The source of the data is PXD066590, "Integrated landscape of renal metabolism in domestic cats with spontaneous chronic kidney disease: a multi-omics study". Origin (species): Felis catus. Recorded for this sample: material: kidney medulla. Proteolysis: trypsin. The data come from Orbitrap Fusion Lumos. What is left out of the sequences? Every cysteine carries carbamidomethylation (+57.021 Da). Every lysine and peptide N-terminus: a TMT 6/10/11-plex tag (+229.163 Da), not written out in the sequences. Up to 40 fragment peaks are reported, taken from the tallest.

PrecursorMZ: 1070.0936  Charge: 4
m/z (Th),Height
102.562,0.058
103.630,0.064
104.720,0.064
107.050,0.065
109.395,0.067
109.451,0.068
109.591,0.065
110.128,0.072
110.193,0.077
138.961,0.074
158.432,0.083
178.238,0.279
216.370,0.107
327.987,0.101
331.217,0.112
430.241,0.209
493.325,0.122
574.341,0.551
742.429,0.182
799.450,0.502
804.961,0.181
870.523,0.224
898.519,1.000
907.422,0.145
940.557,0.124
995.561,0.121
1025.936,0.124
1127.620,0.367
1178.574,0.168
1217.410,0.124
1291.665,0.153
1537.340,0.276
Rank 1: TTAAPAGVPPLPQDLEFTKLPNGLVIASLENYAPASR
Probability: 90%
Theoretical neutral mass: 4276.3513 Da; Bonds covered: 10 of 36; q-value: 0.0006; Species: Felis catus; Neutral mass: 4276.345 Da; Residues the ladder does not order: T2-A4, P5-A6, P10-V25, A27-L29, E30-A33, P34-R37
Peak labels: {"b1": 331.217, "y4": 430.241, "b4": 574.341, "b6": 742.429, "b7": 799.450, "a8": 870.523, "b8": 898.519, "y8": 907.422, "b9": 995.561, "y11": 1178.574, "y12": 1291.665}